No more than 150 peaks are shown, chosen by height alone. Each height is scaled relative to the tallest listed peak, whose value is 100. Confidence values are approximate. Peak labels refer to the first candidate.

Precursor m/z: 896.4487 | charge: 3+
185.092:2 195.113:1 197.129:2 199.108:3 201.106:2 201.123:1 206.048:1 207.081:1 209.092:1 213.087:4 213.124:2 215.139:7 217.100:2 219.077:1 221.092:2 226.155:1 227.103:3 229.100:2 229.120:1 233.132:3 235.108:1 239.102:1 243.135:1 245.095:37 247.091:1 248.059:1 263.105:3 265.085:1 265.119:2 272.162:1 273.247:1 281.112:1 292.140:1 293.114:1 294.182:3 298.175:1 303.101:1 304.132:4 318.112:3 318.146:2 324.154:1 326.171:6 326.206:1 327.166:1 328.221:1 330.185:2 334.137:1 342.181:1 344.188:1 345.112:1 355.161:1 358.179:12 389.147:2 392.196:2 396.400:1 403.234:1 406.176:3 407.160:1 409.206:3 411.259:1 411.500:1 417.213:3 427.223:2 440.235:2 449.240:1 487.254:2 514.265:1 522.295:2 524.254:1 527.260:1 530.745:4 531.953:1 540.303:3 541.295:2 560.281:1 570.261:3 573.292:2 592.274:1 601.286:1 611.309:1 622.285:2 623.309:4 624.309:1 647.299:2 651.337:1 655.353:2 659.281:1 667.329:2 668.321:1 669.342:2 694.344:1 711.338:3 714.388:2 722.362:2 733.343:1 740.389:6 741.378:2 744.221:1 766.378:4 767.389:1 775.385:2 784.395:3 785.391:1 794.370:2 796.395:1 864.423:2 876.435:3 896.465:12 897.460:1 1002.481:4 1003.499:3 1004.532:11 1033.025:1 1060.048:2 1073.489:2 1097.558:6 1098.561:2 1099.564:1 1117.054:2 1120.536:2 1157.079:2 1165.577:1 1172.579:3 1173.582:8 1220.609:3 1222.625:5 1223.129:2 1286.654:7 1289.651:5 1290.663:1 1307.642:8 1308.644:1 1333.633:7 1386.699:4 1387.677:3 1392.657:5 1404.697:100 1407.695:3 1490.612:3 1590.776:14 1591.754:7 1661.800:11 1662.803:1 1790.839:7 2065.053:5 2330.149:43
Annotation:
m/z 185.092: internal PS
m/z 197.129: internal LT-H2O
m/z 201.123: internal DL-CO
m/z 213.087: internal PD
m/z 215.139: internal LT
m/z 217.100: a2
m/z 229.120: internal DL
m/z 243.135: internal LE
m/z 245.095: b2
m/z 294.182: b3-CH4SO
m/z 324.154: y5++
m/z 326.171: internal LPD
m/z 328.221: internal LTL
m/z 330.185: a3
m/z 358.179: b3
m/z 514.265: internal REEV
m/z 540.303: internal PDLTL
m/z 560.281: y9++
m/z 570.261: b5
m/z 647.299: y5
m/z 669.342: internal PDLTLE
m/z 694.344: y12-NH3++
m/z 766.378: b7-H2O
m/z 775.385: y6
m/z 784.395: b7
m/z 876.435: y7
m/z 1004.532: y8
m/z 1097.558: b10
m/z 1098.561: b10 isotope
m/z 1099.564: b10 2nd isotope
m/z 1117.054: y19++
m/z 1157.079: y20-NH3++
m/z 1165.577: y20++
m/z 1220.609: y10
m/z 1307.642: y11
m/z 1308.644: y11 isotope
m/z 1386.699: y12-H2O
m/z 1387.677: y12-NH3
m/z 1404.697: y12
m/z 1590.776: y13
m/z 1661.800: y14
m/z 1662.803: y14 isotope
m/z 1790.839: y15
m/z 2330.149: y20
Rank 1: PM[Oxidation]LPDLTLEAWPSTDKTKREEVD (high)
Elemental formula: C117H187N29O41S; Monoisotopic mass: 2686.3160 Da; Error: +3.1 ppm; Matched intensity: 59%; Protein: Amelogenin, X isoform (AMELX, Q99217); Position in protein: 169-191; Species: Homo sapiens; Observed mass: 2686.324 Da; Order taken from the database: P1-M2, L6-T7, R19-D23

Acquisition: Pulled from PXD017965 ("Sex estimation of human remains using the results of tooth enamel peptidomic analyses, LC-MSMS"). Biological source: Homo sapiens. Enamel etched with 1.5 M HCl (three 4-min or one 10-min incubation), dried, desalted on SDB-XC StageTips; nanoLC on 50 cm C18 column, Q Exactive Plus, data-dependent HCD MS/MS. The sample: material: tooth enamel (archaeological remains). Prep note: protease digestion skipped.